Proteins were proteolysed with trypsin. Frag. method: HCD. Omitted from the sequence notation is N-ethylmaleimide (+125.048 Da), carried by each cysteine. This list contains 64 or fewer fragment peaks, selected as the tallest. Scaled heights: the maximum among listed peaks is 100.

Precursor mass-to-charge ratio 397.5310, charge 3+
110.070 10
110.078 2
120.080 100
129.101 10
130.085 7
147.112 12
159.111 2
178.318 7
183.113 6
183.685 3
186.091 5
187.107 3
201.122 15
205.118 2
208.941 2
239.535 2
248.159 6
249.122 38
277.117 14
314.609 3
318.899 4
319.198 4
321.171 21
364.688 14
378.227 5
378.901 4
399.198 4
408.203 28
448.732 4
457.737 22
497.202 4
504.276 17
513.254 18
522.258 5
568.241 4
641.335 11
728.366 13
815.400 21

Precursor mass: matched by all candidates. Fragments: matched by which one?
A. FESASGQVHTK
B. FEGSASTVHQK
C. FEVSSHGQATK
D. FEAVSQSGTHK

Answer: C
b and y ions matched: 5 for A, 4 for B, 13 for C and 4 for D.

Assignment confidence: very strong
Peak labels: imm. F (120.080), a2 (249.122), y8^2 (408.203), y9^2 (457.737), y8 (815.400), y6^2 (321.171), y10-H2O^2 (513.254), y5 (504.276), b2 (277.117), y7^2 (364.688), y7 (728.366), y1 (147.112), y6 (641.335), y1-H2O (129.101), imm. H (110.070), y1-NH3 (130.085), y2 (248.159), y10^2 (522.258), y9-H2O^2 (448.732), y3 (319.198), y8-H2O^2 (399.198), int VS (187.107), int VS-CO (159.111)